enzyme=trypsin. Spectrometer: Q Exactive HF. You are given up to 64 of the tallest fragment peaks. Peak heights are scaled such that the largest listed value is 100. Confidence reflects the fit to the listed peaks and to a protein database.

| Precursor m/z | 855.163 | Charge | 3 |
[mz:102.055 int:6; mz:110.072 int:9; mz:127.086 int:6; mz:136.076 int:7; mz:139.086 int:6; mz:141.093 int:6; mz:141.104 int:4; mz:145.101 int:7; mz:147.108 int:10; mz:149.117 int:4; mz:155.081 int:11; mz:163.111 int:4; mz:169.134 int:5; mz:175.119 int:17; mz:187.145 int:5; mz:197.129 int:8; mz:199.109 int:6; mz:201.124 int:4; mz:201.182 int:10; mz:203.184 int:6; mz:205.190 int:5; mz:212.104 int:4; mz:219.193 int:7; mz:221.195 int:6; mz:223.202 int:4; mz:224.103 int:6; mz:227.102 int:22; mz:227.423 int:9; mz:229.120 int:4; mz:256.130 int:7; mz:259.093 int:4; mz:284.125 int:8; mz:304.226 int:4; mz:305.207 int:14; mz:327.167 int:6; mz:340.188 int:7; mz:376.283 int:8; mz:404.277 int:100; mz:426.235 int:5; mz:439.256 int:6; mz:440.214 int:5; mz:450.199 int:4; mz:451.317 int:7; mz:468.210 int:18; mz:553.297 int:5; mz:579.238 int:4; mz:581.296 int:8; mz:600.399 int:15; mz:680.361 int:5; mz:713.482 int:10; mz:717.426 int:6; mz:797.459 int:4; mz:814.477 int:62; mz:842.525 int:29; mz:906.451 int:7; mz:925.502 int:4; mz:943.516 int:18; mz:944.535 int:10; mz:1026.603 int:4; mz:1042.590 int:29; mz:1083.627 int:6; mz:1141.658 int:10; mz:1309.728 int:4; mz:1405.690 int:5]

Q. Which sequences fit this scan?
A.
- [iTRAQ8plex]-VPVIEPSGPELVVEPGTAVTLR, probability 99%

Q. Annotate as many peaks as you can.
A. 175.119 = y1, 717.426 = y7, 814.477 = y8, 943.516 = y9, 1042.590 = y10, 1141.658 = y11, 404.277 = b1, 600.399 = b3, 713.482 = b4, 842.525 = b5, 1026.603 = b7, 1083.627 = b8, 1309.728 = b10, 797.459 = y8-NH3, 925.502 = y9-H2O, 376.283 = a1, 127.086 = int. GP-CO, 155.081 = int. GP, 169.134 = int. PV-CO, 197.129 = int. PV, 199.109 = int. EP-CO, 201.124 = int. VT, 227.102 = int. EP, 256.130 = int. PGT, 284.125 = int. GPE, 327.167 = int. PGTA, 340.188 = int. IEP, 426.235 = int. PGTAV, 439.256 = int. PVIE, 468.210 = int. PSGPE, 102.055 = imm E

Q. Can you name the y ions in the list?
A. y1, y7, y8, y9, y10 and y11.

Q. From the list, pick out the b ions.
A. b1, b3, b4, b5, b7, b8 and b10.

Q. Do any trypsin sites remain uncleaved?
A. Missed cleavages: none.